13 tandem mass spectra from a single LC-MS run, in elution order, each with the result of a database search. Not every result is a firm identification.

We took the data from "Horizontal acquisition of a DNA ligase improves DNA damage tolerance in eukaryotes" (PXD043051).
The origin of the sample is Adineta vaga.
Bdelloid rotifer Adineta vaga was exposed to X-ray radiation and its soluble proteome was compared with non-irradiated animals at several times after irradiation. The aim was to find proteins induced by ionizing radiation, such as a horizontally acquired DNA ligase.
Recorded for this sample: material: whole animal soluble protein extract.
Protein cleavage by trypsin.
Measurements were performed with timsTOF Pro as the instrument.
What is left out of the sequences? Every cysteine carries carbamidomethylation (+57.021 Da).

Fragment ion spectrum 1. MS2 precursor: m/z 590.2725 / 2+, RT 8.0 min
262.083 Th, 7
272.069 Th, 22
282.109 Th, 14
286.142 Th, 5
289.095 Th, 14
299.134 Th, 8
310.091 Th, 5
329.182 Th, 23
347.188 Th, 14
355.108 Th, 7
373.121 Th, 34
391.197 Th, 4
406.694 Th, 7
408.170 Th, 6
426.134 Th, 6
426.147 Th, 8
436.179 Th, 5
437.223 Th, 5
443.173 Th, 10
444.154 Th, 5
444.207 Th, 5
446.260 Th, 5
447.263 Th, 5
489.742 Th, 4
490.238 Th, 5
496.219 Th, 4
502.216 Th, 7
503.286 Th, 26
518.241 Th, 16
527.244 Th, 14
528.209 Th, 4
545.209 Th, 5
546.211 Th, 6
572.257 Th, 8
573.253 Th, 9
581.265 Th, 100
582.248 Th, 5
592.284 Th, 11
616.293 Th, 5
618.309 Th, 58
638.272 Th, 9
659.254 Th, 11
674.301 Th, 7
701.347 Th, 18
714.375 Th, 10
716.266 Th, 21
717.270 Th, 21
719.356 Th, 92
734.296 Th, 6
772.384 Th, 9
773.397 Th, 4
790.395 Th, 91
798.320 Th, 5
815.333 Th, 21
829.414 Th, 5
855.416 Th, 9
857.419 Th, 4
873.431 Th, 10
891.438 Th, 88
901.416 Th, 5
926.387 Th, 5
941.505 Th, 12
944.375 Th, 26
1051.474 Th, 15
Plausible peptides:
1. QCTATDGVEAK (confidence 99%)
Monoisotopic mass: 1178.5238 Da
Intensity explained: 72%
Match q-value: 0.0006
Order not fixed by the main ion series: E9-K11
Annotation:
ion	m/z
int. CT	262.083
b2-NH3	272.069
b2	289.095
y3-H2O	329.182
y3	347.188
b3-NH3	373.121
y9-H2O^2+	437.223
b4-H2O	443.173
b4-NH3	444.154
y4	446.260
y5	503.286
b5-NH3	545.209
precursor-H2O^2+	581.265
y6	618.309
b6-H2O	659.254
y7-H2O	701.347
b7-H2O	716.266
y7	719.356
y8-H2O	772.384
y8	790.395
b8-H2O	815.333
y9-H2O	873.431
y9	891.438
b9-H2O	944.375
y10	1051.474

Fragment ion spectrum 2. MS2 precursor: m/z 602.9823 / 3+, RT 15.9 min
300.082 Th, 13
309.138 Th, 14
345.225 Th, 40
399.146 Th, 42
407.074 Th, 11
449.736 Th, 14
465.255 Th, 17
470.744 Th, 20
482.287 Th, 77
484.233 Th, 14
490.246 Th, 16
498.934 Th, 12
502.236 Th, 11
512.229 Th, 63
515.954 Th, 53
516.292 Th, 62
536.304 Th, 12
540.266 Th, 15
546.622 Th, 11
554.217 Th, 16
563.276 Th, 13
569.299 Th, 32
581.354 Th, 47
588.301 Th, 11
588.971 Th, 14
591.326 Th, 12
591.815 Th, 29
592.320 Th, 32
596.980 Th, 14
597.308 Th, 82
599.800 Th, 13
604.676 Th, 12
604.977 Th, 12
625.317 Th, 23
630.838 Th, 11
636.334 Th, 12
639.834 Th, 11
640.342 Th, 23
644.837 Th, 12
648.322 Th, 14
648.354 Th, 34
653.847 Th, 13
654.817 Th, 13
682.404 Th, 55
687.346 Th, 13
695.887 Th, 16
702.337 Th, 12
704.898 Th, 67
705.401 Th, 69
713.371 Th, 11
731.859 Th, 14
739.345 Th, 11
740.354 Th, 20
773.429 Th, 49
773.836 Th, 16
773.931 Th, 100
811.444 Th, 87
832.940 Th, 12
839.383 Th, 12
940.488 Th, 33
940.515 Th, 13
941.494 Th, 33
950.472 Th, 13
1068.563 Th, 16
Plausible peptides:
1. TCHLINKEETVHAVR (confidence 99%)
Monoisotopic mass: 1805.9207 Da
Intensity explained: 70%
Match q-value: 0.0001
Order not fixed by the main ion series: A13-R15
Annotation:
ion	m/z
y3	345.225
b3	399.146
y4-NH3	465.255
y8^2+	470.744
y4	482.287
a4	484.233
b8-NH3^2+	490.246
b4	512.229
y13^3+	515.954
y13^3+ 13C	516.292
b9^2+	563.276
y14^3+	569.299
y5	581.354
y10^2+	591.815
y10^2+ 13C	592.320
precursor-H2O^3+	596.980
precursor-NH3^3+	597.308
b5	625.317
y11-NH3^2+	639.834
y11^2+	648.354
b11-NH3^2+	654.817
y6	682.404
y12-H2O^2+	695.887
y12^2+	704.898
y12^2+ 13C	705.401
b12^2+	731.859
b6	739.345
y13^2+	773.429
y7	811.444
y8	940.488
y8 13C	941.494
y9	1068.563

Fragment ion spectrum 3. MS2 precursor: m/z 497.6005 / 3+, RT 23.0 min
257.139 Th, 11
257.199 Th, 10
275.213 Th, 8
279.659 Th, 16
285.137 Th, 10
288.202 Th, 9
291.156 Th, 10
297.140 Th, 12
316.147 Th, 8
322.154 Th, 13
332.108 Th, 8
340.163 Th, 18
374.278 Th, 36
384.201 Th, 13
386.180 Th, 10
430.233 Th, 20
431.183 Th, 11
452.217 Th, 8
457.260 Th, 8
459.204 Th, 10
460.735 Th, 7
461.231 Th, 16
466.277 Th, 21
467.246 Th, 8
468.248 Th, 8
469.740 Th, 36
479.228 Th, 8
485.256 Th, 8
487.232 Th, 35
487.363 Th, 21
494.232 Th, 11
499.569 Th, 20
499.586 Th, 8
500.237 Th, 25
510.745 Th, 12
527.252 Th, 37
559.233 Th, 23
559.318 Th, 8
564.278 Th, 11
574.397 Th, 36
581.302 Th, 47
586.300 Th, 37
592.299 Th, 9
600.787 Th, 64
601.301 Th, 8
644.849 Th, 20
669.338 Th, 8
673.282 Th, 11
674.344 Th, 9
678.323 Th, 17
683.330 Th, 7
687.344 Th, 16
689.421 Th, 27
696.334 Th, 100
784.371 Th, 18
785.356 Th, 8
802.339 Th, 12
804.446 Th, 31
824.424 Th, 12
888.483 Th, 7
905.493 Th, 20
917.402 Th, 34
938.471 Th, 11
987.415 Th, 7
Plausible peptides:
1. TTHFVTDDSIVKK (confidence 99%)
Monoisotopic mass: 1489.7777 Da
Intensity explained: 40%
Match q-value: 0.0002
Order not fixed by the main ion series: none
Annotation:
ion	m/z
y2-H2O	257.199
y2	275.213
b3-H2O	322.154
int. TDD	332.108
b3	340.163
y3	374.278
int. HFV	384.201
y11^3+	430.233
b8^2+	459.204
int. THFV	485.256
b4	487.232
y4	487.363
y5	574.397
b5	586.300
y11^2+	644.849
b6-H2O	669.338
b6	687.344
y6	689.421
b7-H2O	784.371
y7	804.446
y8-NH3	888.483
y8	905.493
b8	917.402

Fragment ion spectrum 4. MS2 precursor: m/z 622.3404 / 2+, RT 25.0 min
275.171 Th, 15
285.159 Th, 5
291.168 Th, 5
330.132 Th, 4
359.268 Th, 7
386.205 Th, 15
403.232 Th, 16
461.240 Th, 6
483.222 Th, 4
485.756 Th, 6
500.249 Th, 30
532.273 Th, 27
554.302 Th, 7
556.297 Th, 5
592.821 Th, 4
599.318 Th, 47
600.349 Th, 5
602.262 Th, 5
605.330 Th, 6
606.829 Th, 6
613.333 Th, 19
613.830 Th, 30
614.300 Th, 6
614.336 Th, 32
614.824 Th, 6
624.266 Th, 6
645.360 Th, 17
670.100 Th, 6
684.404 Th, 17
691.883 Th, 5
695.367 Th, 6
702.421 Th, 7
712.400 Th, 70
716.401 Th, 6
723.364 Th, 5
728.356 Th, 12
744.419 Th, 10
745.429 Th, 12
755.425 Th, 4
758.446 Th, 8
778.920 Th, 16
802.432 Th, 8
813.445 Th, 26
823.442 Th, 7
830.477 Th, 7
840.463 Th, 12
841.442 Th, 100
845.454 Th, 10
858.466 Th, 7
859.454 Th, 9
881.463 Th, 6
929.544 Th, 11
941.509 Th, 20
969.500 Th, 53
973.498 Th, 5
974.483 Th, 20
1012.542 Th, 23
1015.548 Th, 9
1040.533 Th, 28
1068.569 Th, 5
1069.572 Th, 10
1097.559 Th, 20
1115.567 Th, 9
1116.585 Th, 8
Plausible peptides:
1. LRDDVLEQAGK (confidence 99%)
Monoisotopic mass: 1242.6568 Da
Intensity explained: 72%
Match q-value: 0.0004
Order not fixed by the main ion series: L1-R2
Annotation:
ion	m/z
y3	275.171
int. DDV	330.132
y4-NH3	386.205
y4	403.232
b4-NH3	483.222
b4	500.249
y5	532.273
b5	599.318
precursor-H2O^2+	613.333
precursor-NH3^2+	613.830
precursor-NH3^2+ 13C	614.336
y6	645.360
a6	684.404
b6-NH3	695.367
b6	712.400
y7	744.419
a7	813.445
b7-H2O	823.442
b7	841.442
y8	859.454
a8	941.509
b8	969.500
y9	974.483
a9	1012.542
b9	1040.533
a10	1069.572
b10	1097.559

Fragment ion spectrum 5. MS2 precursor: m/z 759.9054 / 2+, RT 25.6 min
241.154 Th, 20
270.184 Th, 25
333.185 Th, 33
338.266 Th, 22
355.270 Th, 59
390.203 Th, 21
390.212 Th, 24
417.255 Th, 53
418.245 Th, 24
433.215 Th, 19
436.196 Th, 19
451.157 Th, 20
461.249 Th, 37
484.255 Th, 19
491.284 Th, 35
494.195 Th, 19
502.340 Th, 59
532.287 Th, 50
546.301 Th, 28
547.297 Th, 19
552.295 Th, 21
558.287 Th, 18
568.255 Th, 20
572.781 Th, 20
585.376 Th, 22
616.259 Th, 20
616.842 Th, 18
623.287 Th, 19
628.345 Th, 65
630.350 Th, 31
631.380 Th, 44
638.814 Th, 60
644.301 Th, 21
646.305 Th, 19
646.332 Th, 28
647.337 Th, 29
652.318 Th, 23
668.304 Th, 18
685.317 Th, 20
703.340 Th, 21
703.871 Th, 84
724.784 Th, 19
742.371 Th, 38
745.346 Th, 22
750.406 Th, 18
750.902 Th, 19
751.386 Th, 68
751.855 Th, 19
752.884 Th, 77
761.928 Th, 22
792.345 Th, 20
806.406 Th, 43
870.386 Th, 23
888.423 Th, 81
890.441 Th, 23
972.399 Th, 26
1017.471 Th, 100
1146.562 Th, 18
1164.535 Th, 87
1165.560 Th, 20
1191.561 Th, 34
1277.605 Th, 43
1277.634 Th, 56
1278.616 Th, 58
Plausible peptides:
1. LKLFEQNNAQASR (confidence 99%)
Monoisotopic mass: 1517.7950 Da
Intensity explained: 37%
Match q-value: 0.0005
Order not fixed by the main ion series: L1-K2, Q6-N7, A11-R13
Annotation:
ion	m/z
y3	333.185
b3	355.270
int. LFE	390.203
y8-NH3^2+	436.196
y4	461.249
b4	502.340
y5	532.287
b5	631.380
y6	646.332
y7-H2O	742.371
precursor-H2O^2+	750.902
precursor-NH3^2+	751.386
y8	888.423
y9	1017.471
y10	1164.535
y11	1277.634

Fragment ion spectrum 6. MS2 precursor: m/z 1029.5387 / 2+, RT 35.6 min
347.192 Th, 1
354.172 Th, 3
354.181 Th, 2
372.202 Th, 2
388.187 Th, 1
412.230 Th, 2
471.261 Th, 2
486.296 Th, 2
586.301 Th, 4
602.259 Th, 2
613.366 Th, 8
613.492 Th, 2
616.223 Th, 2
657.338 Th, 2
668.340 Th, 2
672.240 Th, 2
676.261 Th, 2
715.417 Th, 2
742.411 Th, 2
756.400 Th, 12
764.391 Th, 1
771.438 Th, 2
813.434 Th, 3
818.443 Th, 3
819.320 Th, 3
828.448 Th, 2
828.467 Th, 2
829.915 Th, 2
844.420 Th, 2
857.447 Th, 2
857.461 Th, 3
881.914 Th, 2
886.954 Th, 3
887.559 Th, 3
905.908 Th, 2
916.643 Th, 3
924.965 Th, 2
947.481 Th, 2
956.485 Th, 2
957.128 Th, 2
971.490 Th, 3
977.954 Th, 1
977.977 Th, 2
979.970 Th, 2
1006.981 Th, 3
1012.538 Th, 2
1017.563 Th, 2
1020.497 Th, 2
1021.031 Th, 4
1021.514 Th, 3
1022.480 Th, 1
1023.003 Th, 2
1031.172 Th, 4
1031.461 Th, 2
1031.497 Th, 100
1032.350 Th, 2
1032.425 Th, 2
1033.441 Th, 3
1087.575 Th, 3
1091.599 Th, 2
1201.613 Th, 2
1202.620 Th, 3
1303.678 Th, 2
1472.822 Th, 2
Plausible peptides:
1. KEAAWAVTNATSGGTPQQIK (confidence 99%)
Monoisotopic mass: 2057.0542 Da
Intensity explained: 21%
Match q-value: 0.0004
Order not fixed by the main ion series: K1-A4, A10-S12, G14-T15, P16-I19
Annotation:
ion	m/z
b5	586.301
y5	613.366
b6	657.338
b7	756.400
y7	771.438
y8	828.448
y16^2+	829.915
b8	857.447
b19-H2O^2+	947.481
b19^2+	956.485
b9	971.490
precursor-NH3^2+	1021.031
y11	1087.575
y12	1201.613
y12 13C	1202.620

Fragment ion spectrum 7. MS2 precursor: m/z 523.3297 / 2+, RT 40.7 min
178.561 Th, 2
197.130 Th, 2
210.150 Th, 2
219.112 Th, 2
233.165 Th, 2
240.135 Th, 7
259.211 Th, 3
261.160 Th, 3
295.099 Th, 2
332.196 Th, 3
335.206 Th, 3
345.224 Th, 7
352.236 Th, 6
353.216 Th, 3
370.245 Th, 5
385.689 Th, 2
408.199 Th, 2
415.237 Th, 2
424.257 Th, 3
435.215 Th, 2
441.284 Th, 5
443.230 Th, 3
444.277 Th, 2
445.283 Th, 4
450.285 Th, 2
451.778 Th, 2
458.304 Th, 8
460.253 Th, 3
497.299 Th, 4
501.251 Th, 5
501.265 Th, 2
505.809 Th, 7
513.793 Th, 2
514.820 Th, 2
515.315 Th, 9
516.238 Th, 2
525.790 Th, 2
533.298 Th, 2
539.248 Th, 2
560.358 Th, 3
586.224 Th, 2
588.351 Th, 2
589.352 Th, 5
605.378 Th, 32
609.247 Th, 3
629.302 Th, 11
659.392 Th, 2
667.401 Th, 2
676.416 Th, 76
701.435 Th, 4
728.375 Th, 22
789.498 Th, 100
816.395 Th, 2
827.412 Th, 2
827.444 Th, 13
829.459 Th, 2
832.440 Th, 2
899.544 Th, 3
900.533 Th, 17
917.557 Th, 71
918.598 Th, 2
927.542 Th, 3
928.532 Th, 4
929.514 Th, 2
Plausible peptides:
1. KQLAFLLGR (confidence 99%)
Monoisotopic mass: 1044.6444 Da
Intensity explained: 72%
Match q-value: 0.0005
Order not fixed by the main ion series: L7-R9
Annotation:
ion	m/z
int. AF	219.112
int. FL-CO	233.165
b2-NH3	240.135
int. FL	261.160
int. LAF	332.196
y3	345.224
b3-H2O	352.236
b3-NH3	353.216
b3	370.245
b4-NH3	424.257
b4	441.284
int. LAFL	445.283
y4	458.304
int. QLAF	460.253
precursor-NH3^2+	514.820
a5	560.358
b5	588.351
y5	605.378
y6-NH3	659.392
y6	676.416
b6	701.435
y7	789.498
y8-NH3	900.533
y8	917.557

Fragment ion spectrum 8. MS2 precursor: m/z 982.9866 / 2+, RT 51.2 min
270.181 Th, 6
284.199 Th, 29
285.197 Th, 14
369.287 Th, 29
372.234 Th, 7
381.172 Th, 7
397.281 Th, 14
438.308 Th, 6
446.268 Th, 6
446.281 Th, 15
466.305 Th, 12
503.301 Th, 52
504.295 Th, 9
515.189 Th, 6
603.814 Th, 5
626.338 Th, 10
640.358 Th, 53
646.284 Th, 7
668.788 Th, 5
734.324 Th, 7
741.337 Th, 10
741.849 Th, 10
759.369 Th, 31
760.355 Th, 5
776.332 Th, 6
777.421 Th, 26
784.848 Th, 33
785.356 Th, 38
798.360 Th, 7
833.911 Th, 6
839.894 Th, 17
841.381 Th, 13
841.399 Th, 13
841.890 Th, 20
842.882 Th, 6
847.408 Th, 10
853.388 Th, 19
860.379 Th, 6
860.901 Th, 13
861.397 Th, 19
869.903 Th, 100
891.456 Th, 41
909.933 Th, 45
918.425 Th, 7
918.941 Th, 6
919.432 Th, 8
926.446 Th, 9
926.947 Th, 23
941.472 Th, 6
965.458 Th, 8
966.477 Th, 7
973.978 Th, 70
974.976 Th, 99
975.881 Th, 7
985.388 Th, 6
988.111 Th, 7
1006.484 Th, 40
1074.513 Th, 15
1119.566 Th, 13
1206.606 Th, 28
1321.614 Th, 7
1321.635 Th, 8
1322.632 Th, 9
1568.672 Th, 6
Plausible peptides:
1. LIGLSCDSLDNHHGWIK (confidence 50%)
2. LIGLSCDSIDNHHGWIK (confidence 50%)
These differ only by I and L, which have the same mass.
Annotation (best match):
ion	m/z
b3	284.199
a4	369.287
b4	397.281
y3	446.281
b5-H2O	466.305
y4	503.301
y10^2+	603.814
b6-H2O	626.338
y5	640.358
y12^2+	741.337
b7	759.369
b14^2+	760.355
y13-NH3^2+	776.332
y6	777.421
y13^2+	784.848
y13^2+ 13C	785.356
y14^2+	841.399
b15^2+	853.388
y15-H2O^2+	860.901
y15-NH3^2+	861.397
y15^2+	869.903
y7	891.456
b16^2+	909.933
y16^2+	926.446
b9-H2O	941.472
precursor-H2O^2+	973.978
y8	1006.484
b10	1074.513
y9	1119.566
y10	1206.606
y11	1321.635
y11 13C	1322.632
y13	1568.672

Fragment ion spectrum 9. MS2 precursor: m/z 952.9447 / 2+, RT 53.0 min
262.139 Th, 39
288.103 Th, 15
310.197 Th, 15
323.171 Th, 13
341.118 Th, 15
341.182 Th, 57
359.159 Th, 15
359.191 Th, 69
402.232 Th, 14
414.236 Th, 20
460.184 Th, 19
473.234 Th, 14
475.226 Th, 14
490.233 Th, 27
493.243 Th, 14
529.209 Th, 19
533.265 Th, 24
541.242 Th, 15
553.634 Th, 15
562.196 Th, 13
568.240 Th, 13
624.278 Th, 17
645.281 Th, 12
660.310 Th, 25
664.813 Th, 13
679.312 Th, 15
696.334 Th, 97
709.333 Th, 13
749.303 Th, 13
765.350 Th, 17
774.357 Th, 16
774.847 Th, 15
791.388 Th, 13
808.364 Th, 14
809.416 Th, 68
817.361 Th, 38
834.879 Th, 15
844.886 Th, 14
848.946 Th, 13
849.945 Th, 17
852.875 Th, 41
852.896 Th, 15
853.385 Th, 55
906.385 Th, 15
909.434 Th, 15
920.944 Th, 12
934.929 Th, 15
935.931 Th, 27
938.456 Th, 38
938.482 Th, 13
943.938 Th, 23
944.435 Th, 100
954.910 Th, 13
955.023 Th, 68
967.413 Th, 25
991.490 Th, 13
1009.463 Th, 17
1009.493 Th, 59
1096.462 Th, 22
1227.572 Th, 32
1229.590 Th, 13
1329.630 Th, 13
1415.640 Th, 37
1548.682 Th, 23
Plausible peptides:
1. SIASMSTSMAEIYRDDK (confidence 99%)
Monoisotopic mass: 1903.8656 Da
Intensity explained: 57%
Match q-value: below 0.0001
Order not fixed by the main ion series: R14-D15, D16-K17
Annotation:
ion	m/z
y2	262.139
b4-H2O	341.182
y3-H2O	359.159
b4	359.191
b5	490.233
y4	533.265
b7-H2O	660.310
y11^2+	664.813
y5-NH3	679.312
y5	696.334
b8	765.350
y14-H2O^2+	808.364
y6	809.416
y14^2+	817.361
y15^2+	852.875
y16^2+	909.434
y7	938.456
precursor-H2O^2+	943.938
precursor-NH3^2+	944.435
b10	967.413
y8-H2O	991.490
y8	1009.493
b11	1096.462
y10	1227.572
y12	1415.640

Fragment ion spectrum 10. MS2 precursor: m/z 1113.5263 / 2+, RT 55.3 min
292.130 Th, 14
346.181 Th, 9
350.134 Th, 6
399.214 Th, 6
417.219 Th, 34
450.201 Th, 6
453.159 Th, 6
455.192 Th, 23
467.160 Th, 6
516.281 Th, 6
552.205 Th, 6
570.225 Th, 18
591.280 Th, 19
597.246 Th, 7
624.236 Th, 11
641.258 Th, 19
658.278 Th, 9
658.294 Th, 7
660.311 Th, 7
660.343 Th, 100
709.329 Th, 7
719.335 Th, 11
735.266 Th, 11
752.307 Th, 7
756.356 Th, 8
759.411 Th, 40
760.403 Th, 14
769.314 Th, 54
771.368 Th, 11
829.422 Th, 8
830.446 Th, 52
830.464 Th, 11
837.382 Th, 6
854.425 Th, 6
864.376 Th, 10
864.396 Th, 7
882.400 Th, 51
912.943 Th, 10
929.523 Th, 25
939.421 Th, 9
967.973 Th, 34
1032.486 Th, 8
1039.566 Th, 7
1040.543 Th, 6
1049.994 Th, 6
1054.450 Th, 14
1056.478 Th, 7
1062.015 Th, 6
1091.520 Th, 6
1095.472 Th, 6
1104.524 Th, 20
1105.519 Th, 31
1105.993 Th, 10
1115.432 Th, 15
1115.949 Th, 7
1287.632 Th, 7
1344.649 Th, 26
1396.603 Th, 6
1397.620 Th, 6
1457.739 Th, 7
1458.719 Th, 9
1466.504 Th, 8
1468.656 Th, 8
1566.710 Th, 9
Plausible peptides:
1. YQYDPTLGDDQVAVGSVAGGGR at M+1 (confidence 90%)
Monoisotopic mass: 2224.0396 Da
Intensity explained: 44%
Order not fixed by the main ion series: Y1-Q2, P5-T6, D9-Q11, G15-S16, G19-R22
Annotation:
ion	m/z
b2	292.130
y4	346.181
y5	417.219
b3	455.192
y6	516.281
b4-H2O	552.205
b4	570.225
y8	660.343
y9	759.411
y17-NH3^2+	771.368
y10	830.446
b7-NH3	864.376
y11	929.523
y12-H2O	1039.566
y12-NH3	1040.543
precursor-NH3^2+	1104.524
y14	1287.632
y15	1344.649
y16	1457.739

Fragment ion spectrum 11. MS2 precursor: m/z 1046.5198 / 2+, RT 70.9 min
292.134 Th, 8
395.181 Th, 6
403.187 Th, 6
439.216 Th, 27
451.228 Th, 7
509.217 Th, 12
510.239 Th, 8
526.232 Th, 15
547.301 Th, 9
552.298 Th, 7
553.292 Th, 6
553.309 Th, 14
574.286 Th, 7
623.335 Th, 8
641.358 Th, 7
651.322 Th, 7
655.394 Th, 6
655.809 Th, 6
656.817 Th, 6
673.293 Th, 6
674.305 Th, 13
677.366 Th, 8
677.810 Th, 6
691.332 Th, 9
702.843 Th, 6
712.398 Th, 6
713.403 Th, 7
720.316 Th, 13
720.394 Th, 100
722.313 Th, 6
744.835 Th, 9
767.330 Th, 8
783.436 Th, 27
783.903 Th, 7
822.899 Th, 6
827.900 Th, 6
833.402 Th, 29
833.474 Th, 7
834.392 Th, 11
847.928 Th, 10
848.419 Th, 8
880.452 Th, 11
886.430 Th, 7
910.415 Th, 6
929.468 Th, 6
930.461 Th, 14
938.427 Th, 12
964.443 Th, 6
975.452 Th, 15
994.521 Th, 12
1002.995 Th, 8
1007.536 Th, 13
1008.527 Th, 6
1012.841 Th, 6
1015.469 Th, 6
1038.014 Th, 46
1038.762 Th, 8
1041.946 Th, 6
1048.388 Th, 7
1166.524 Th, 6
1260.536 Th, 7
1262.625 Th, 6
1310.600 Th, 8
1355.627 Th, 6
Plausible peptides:
1. SFYQFQHFSSIPALYEK (confidence 99%)
Monoisotopic mass: 2091.0102 Da
Intensity explained: 43%
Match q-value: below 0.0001
Order not fixed by the main ion series: Q6-H7, Y15-K17
Annotation:
ion	m/z
y3	439.216
b4	526.232
y4	552.298
int. PALYE	574.286
y5	623.335
b5	673.293
b11-H2O^2+	677.810
y6	720.394
y13^2+	783.903
y7	833.474
y14^2+	847.928
a7	910.415
y15^2+	929.468
b7	938.427
b16-H2O^2+	964.443
y16^2+	1002.995
y9	1007.536
precursor-NH3^2+	1038.014
b11-NH3	1355.627

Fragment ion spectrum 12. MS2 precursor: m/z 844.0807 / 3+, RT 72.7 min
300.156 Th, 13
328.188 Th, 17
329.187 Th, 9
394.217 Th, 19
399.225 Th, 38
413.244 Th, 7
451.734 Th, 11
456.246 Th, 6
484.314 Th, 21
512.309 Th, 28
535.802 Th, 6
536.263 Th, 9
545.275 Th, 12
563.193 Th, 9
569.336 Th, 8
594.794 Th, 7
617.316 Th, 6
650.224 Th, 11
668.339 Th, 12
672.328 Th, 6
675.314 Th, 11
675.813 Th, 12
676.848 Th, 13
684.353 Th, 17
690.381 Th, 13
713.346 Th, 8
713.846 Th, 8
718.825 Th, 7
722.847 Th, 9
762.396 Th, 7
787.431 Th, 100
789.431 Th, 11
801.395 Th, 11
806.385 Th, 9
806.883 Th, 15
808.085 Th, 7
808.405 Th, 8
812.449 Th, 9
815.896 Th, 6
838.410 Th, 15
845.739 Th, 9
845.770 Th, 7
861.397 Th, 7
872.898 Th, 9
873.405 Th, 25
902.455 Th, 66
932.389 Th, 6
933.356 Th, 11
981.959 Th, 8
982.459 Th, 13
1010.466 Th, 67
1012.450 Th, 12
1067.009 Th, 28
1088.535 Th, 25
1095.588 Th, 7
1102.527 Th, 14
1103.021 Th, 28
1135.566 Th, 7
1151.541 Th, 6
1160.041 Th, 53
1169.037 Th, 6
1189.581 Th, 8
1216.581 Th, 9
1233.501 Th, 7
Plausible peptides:
1. VLDALGDKPWSCTWNPTNNTLK (confidence 90%)
Monoisotopic mass: 2529.2322 Da
Intensity explained: 36%
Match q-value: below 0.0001
Order not fixed by the main ion series: V1-D3, P9-W10, S11-N15, T17-K22
Annotation:
ion	m/z
int. LDA	300.156
b3	328.188
y7^2+	394.217
b4	399.225
int. LDAL	413.244
a5	484.314
b5	512.309
b6	569.336
b7	684.353
y6	690.381
b13-H2O^2+	713.346
b13-NH3^2+	713.846
y7	787.431
b14-H2O^2+	806.385
b14-NH3^2+	806.883
b8	812.449
precursor-NH3^3+	838.410
b10	1095.588

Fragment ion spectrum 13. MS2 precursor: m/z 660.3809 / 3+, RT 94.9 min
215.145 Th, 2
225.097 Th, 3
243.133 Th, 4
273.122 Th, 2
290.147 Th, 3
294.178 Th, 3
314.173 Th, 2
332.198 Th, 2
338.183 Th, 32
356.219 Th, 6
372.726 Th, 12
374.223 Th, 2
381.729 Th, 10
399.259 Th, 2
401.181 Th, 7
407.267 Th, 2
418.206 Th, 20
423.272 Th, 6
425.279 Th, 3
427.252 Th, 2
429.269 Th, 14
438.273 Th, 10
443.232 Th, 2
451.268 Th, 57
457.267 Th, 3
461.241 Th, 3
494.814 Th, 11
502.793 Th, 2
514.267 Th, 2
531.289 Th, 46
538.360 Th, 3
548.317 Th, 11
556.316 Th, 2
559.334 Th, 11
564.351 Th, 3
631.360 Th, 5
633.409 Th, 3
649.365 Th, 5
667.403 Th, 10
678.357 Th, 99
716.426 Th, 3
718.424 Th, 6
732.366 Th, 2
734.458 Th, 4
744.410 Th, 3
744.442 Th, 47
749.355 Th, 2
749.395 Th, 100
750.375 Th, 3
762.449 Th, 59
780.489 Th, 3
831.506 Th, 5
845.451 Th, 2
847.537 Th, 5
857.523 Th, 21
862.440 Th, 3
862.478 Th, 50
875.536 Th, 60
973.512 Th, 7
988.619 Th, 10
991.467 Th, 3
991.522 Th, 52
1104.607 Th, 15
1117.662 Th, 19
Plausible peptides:
1. GVFTIDKTELIQVGRFR (confidence 90%)
Monoisotopic mass: 1978.1000 Da
Intensity explained: 35%
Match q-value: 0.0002
Order not fixed by the main ion series: G1-T8, Q12-R17
Annotation:
ion	m/z
y6^2+	381.729
y7^2+	438.273
y8^2+	494.814
y9^2+	559.334
b7-NH3	744.410
y6	762.449
b8-NH3	845.451
b8	862.478
y7	875.536
b9-H2O	973.512
y8	988.619
b9	991.522
b10	1104.607
y9	1117.662